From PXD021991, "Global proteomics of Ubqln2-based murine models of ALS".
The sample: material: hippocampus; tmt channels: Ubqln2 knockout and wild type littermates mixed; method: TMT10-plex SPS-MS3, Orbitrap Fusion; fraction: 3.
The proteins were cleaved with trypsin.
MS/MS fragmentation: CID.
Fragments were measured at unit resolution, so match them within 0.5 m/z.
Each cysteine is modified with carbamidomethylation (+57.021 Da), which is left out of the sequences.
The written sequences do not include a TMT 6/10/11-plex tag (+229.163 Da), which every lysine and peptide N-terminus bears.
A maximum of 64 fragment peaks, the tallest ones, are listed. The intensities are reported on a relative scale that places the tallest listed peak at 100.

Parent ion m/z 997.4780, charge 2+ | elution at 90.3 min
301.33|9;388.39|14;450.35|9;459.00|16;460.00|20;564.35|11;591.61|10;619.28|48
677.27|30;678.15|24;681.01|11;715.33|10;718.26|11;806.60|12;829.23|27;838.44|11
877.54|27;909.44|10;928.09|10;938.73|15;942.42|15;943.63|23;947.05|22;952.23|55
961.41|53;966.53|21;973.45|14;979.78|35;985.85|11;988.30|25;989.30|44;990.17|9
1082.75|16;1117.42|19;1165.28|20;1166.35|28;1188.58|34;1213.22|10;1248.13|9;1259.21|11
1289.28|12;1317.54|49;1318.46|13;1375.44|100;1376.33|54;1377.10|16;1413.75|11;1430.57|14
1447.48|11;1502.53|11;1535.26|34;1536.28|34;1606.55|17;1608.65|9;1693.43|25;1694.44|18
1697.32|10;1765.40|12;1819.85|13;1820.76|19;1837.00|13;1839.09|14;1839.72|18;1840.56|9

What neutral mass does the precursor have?
1992.941 Da. Working: subtract the proton mass 1.00728 from the m/z, then multiply by 2.

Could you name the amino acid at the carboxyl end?
The residue is arginine (R).

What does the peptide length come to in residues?
16 residues long.

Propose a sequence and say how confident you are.
ASACPLCQAELNMGSR
Confidence: near certain, 99%

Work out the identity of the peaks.
b3 at 459.00; y5 at 564.35; b4 at 619.28; y6 at 677.27; b6 at 829.23; y8 at 877.54; a7 at 961.41; b7 at 989.30; b7 iso1 at 990.17; b8 at 1117.42; y10 at 1165.28; b9 at 1188.58; b10 at 1317.54; b10 iso1 at 1318.46; y12 at 1375.44; y12 iso1 at 1376.33; b11 at 1430.57; y13 at 1535.26; y13 iso1 at 1536.28; y14 at 1606.55; y15 at 1693.43; y15 iso1 at 1694.44; b15 at 1819.85

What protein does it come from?
Protein bassoon (Bsn, O88737, Mus musculus), residues 461 to 476.